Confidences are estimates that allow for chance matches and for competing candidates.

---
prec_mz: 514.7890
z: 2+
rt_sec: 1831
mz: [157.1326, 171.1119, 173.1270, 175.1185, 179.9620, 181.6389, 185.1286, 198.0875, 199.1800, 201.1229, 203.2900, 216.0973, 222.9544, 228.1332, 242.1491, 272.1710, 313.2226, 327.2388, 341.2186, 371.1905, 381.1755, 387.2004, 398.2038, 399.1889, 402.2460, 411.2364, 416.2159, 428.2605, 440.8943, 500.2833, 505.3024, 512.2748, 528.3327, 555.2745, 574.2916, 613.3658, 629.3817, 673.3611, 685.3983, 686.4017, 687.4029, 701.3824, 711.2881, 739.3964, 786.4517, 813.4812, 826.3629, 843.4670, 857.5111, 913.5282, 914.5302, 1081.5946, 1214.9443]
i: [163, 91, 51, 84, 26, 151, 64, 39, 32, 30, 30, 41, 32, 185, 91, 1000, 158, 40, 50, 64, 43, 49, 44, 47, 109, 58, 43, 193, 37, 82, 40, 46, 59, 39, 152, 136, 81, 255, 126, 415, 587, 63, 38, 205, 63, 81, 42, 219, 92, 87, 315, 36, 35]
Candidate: QSSLLIDPR
Confidence: 99%
Runners-up: none close
Molecular formula: C44H77N13O15 | Theoretical neutral mass: 1027.5662 Da | Error: -2.7 ppm | Share of listed intensity explained: 30% | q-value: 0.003 | Order not fixed by the main ion series: Q1-S2, S3-L4
Peak labels: y1 175.1185 | b2-18 198.0875 | b2 216.0973 | y2 272.1710 | y3 387.2004 | b4-18 398.2038 | b4-17 399.1889 | b4 416.2159 | y4 500.2833 | b5-17 512.2748 | y5 613.3658 | b7-18 739.3964 | y7 813.4812

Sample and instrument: The analysed material came from Saccharomyces cerevisiae. The sample: strain: BY4741; material: isolated vacuoles; genotype: wild type; time: stationary phase. The proteins were cleaved with trypsin. The fragmentation method was HCD, and the measurements were made on Orbitrap Eclipse.